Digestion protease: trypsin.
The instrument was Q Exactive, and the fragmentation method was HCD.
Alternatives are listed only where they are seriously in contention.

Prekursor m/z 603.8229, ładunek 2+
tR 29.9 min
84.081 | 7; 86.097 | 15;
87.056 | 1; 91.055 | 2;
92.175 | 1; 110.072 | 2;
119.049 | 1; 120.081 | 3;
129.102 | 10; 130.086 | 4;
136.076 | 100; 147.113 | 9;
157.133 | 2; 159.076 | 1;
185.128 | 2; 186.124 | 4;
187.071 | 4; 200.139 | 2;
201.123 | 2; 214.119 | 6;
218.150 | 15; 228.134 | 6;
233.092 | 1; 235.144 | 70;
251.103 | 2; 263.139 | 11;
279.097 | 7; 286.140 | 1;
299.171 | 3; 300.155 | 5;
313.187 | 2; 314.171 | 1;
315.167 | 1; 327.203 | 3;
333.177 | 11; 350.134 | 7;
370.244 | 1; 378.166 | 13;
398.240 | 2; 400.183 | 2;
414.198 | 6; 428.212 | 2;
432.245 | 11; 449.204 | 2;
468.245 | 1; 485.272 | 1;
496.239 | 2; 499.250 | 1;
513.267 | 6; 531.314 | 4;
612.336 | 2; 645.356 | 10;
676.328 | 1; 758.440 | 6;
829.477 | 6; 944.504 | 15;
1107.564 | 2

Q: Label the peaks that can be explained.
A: y1 +K = 147.113 | y2 +A = 218.150 | y3 +D = 333.177 | y4 +V = 432.245 | y5 +V = 531.314 | y6 +N = 645.356 | y7 +L = 758.440 | y8 +A = 829.477 | y9 +D = 944.504 | y10 +Y = 1107.564 | b2 +VY = 263.139 | b3 +D = 378.166 | b4 +A = 449.204 | b6 +LN = 676.328 | y1-H2O = 129.102 | y1-NH3 = 130.086 | y2-H2O = 200.139 | y2-NH3 = 201.123 | y3-H2O = 315.167 | a2 = 235.144 | int. AL-CO = 157.133 | int. DA-CO = 159.076 | int. AL = 185.128 | int. NV-CO = 186.124 | int. DA = 187.071 | int. NV = 214.119 | int. LN = 228.134 | int. YD-CO = 251.103 | int. YD = 279.097 | int. VDA = 286.140 | int. ALN = 299.171 | int. DAL = 300.155 | int. NVV = 313.187 | int. VVD = 314.171 | int. LNV = 327.203 | int. YDA = 350.134 | int. ALNV = 398.240 | int. DALN = 414.198 | int. NVVD = 428.212 | imm(K-NH3) = 84.081 | imm(L/I) = 86.097 | imm(N) = 87.056 | imm(Y) = 136.076

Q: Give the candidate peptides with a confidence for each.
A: VYDALNVVDAK
Match confidence: 99%

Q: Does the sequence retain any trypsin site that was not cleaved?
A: The peptide contains none.